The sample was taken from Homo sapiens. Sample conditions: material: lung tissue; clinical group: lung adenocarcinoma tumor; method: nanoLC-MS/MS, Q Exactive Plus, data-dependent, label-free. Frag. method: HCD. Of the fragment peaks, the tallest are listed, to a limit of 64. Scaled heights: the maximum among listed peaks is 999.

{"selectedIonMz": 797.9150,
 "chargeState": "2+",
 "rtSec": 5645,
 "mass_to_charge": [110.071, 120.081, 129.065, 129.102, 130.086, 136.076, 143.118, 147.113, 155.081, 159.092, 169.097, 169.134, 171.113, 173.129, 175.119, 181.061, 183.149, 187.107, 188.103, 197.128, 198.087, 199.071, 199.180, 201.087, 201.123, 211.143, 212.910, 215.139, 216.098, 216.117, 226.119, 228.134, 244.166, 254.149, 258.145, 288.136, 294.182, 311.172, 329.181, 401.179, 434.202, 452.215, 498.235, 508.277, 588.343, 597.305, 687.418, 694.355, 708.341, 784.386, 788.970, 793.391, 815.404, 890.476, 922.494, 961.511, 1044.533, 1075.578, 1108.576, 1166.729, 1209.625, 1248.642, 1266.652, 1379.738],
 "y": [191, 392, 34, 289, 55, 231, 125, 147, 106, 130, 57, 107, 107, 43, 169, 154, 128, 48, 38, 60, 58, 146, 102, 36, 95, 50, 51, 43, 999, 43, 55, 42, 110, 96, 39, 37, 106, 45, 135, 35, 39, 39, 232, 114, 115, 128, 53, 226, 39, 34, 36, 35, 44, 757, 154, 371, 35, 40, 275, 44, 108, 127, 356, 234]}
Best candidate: SQLGTFAPVWDVFK [high]
Modifications: none
Elemental formula: C77H111N17O20
Monoisotopic mass: 1593.8191 Da
Precursor error: -2.3 ppm
Matched intensity: 70%
Bonds covered: 10 of 13
Peaks accounted for: [(120.081, "imm(F)"), (129.102, "y1-H2O"), (130.086, "y1-NH3"), (143.118, "internal LG-CO"), (147.113, "y1"), (159.092, "imm(W)"), (169.097, "internal AP"), (169.134, "internal PV-CO"), (171.113, "internal LG"), (188.103, "a2"), (197.128, "internal PV"), (198.087, "b2-H2O"), (199.071, "b2-NH3"), (216.098, "b2"), (294.182, "y2"), (311.172, "b3-H2O"), (329.181, "b3"), (401.179, "internal VWD"), (498.235, "internal PVWD"), (508.277, "y4"), (597.305, "internal PVWDV"), (694.355, "y5"), (890.476, "y7"), (961.511, "y8"), (1108.576, "y9"), (1209.625, "y10"), (1248.642, "y11-H2O"), (1266.652, "y11"), (1379.738, "y12")]